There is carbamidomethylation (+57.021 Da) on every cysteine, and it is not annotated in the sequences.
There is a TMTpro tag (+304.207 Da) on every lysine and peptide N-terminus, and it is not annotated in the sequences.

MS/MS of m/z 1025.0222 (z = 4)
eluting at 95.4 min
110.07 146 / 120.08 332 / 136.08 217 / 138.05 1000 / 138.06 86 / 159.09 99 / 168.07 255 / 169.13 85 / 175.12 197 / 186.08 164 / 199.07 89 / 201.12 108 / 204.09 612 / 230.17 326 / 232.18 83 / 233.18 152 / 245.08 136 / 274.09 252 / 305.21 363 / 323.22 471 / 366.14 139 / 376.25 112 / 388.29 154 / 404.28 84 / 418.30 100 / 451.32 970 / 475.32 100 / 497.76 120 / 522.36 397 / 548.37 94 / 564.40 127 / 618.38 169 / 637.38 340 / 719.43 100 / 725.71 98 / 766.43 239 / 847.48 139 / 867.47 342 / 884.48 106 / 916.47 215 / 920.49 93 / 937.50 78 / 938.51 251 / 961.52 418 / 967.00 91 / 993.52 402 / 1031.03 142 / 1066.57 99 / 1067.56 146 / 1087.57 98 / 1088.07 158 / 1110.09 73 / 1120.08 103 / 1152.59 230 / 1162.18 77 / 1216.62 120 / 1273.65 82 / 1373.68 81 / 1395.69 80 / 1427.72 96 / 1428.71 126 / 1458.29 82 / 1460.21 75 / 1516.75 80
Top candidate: ALETQM[Oxidation]EEM[Oxidation]KTQLEELEDELQATEDAK (confident)
Modifications: oxidation on M6 and oxidation on M9 | Elemental formula: C154[13C]21H289N35[15N]6O65S2 | Theoretical neutral mass: 4096.0537 Da | Matched intensity: 35% | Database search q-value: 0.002 | From protein: Myosin-11 (MYH11, P35749) | Protein's organism: Homo sapiens | Residues the ladder does not order: L2-E3, M6-K10, L16-L20
Fragment ions:
110.07 146 (n/a) / 120.08 332 (n/a) / 136.08 217 (n/a) / 138.05 1000 (n/a) / 138.06 86 (n/a) / 159.09 99 (n/a) / 168.07 255 (n/a) / 169.13 85 (n/a) / 175.12 197 (n/a) / 186.08 164 (n/a) / 199.07 89 (n/a) / 201.12 108 (n/a) / 204.09 612 (n/a) / 230.17 326 (n/a) / 232.18 83 (n/a) / 233.18 152 (n/a) / 245.08 136 (n/a) / 274.09 252 (n/a) / 305.21 363 (intact tag) / 323.22 471 (n/a) / 366.14 139 (n/a) / 376.25 112 (b1+) / 388.29 154 (n/a) / 404.28 84 (n/a) / 418.30 100 (n/a) / 451.32 970 (y1+) / 475.32 100 (n/a) / 497.76 120 (n/a) / 522.36 397 (y2+) / 548.37 94 (n/a) / 564.40 127 (n/a) / 618.38 169 (b3+) / 637.38 340 (y3+) / 719.43 100 (b4+) / 725.71 98 (n/a) / 766.43 239 (y4+) / 847.48 139 (b5+) / 867.47 342 (y5+) / 884.48 106 (n/a) / 916.47 215 (b10++) / 920.49 93 (y6-H2O+) / 937.50 78 (n/a) / 938.51 251 (y6+) / 961.52 418 (n/a) / 967.00 91 (b11++) / 993.52 402 (n/a) / 1031.03 142 (b12++) / 1066.57 99 (y7+) / 1067.56 146 (n/a) / 1087.57 98 (b13++) / 1088.07 158 (b13++ iso1) / 1110.09 73 (n/a) / 1120.08 103 (n/a) / 1152.59 230 (n/a) / 1162.18 77 (n/a) / 1216.62 120 (b15++) / 1273.65 82 (n/a) / 1373.68 81 (n/a) / 1395.69 80 (n/a) / 1427.72 96 (n/a) / 1428.71 126 (n/a) / 1458.29 82 (n/a) / 1460.21 75 (n/a) / 1516.75 80 (n/a)

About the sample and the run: Sample origin: Homo sapiens. Proteolysis: trypsin. The measurements used Orbitrap Exploris 480 as the mass spectrometer and HCD for fragmentation.